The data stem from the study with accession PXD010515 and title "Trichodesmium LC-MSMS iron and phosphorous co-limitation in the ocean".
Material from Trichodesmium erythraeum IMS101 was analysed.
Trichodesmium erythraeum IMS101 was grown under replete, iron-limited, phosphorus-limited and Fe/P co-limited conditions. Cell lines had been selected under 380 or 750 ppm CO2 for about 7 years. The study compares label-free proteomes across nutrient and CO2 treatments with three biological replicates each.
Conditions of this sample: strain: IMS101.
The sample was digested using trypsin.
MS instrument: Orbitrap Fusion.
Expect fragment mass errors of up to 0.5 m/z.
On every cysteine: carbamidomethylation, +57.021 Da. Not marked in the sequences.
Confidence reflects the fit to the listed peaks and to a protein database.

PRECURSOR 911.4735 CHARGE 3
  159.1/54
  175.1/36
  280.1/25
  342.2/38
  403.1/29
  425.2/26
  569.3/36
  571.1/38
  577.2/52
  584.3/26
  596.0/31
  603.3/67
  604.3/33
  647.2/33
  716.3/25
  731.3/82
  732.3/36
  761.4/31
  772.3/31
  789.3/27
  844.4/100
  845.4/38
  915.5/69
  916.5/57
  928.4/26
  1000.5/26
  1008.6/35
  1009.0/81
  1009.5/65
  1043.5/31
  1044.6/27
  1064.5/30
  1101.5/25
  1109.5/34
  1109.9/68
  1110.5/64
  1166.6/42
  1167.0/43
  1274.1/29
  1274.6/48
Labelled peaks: y1+ = 175.1, y3+ = 403.1, y5+ = 603.3, y6+ = 731.3, y7+ = 844.4, y8+ = 915.5, y9+ = 1043.5, y10++ = 596.0, y17++ = 1009.0, y19++ = 1109.9, y20++ = 1166.6, y22++ = 1274.1, b14++ = 772.3, y12-NH3++ = 716.3, y17-NH3++ = 1000.5, y19-NH3++ = 1101.5, b6-H2O+ = 584.3, imm(W) = 159.1, y5+ iso1 = 604.3, y6+ iso1 = 732.3
ID: SVSQLSDVRPTDWAFQALQSLVER - high, 99%
Monoisotopic mass: 2731.3929 Da
Bond coverage: 12 of 23
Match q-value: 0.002
Protein: Carbohydrate-selective porin OprB (Tery_4466, Q10WC1)
Protein positions: 6-29
Species: Trichodesmium erythraeum
Measured neutral mass: 2731.399 Da
Order not fixed by the main ion series: S1-V2, S3-Q4, S6-D7, V8-A14, S20-L21, V22-E23